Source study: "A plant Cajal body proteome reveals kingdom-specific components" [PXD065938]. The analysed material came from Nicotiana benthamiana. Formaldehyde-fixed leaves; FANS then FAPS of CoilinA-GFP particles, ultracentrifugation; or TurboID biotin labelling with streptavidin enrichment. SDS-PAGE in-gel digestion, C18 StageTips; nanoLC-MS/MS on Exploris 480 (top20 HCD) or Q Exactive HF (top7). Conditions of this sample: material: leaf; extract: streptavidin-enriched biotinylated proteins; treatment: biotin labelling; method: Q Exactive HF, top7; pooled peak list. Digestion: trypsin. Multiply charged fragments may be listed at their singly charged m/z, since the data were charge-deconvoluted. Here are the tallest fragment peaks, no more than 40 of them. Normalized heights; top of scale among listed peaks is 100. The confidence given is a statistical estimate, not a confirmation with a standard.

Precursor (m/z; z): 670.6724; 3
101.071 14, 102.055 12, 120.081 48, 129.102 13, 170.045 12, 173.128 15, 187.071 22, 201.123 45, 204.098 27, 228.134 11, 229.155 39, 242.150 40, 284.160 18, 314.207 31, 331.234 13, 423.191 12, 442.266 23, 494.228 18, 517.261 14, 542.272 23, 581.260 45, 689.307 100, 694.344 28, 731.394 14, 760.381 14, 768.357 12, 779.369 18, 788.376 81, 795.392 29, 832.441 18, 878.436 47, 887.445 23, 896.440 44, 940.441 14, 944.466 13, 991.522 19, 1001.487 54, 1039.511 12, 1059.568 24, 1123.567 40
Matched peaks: {"y3": 423.191, "y4": 494.228, "y5": 581.260, "y6": 694.344, "y7": 795.392, "y8": 896.440, "y11": 1123.567, "b5": 542.272, "b6": 689.307, "b7": 788.376, "b8": 887.445, "b9": 944.466, "b10": 1001.487, "y1-H2O": 129.102, "y5-CH4SO": 517.261, "y7-CH4SO": 731.394, "y8-CH4SO": 832.441, "y8-H2O": 878.436, "y9-H2O": 991.522, "y11-CH4SO": 1059.568, "a7": 760.381, "TV-CO internal": 173.128, "TV internal": 201.123, "GGL internal": 228.134, "imm(E)": 102.055, "imm(F)": 120.081}
Peptide matches:
* HTVFGM(+15.99)VVGGLTTLSAM(+15.99)EK [0.99]
Precursor error: -0.4 ppm
Bond coverage: 12 of 18
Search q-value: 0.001
Precursor neutral mass: 2008.995 Da